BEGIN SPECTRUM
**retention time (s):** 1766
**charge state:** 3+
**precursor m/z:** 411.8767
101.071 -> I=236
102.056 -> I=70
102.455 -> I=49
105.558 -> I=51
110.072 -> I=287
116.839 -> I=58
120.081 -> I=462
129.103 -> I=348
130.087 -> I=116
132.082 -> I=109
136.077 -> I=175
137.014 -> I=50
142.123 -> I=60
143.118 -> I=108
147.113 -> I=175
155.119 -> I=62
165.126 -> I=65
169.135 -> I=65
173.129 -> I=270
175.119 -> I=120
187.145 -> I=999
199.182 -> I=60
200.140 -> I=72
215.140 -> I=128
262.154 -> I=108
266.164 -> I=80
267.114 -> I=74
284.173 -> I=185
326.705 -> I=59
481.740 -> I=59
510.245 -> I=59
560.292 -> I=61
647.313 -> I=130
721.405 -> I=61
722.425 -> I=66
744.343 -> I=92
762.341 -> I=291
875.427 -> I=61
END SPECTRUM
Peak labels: E immonium (102.056); H immonium (110.072); F immonium (120.081); y1-18 (129.103); y1-17 (130.087); y1 (147.113); a2 (187.145); b2 (215.140); y2-18 (266.164); y2 (284.173); y8^2 (481.740); y9^2 (510.245); y4 (560.292); y5 (647.313); y6-18 (744.343); y6 (762.341); y7 (875.427)
Peptide call: TIGSIDSFEHK (prob. 99%)
PTMs: none; Molecular formula: C54H84N14O19; Intensity explained: 65%; Bonds covered: 8 of 10; Source protein: Mitochondrial inner membrane m-AAA protease component YTA12 (YTA12, P40341); Location: 255-265; Peptide ends: one end was not made by the enzyme

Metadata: Species of origin: Saccharomyces cerevisiae. The sample: material: mitochondria; genotype: wild type; method: Orbitrap Exploris 480, DDA positive mode. Digest: trypsin. The data were collected using HCD fragmentation.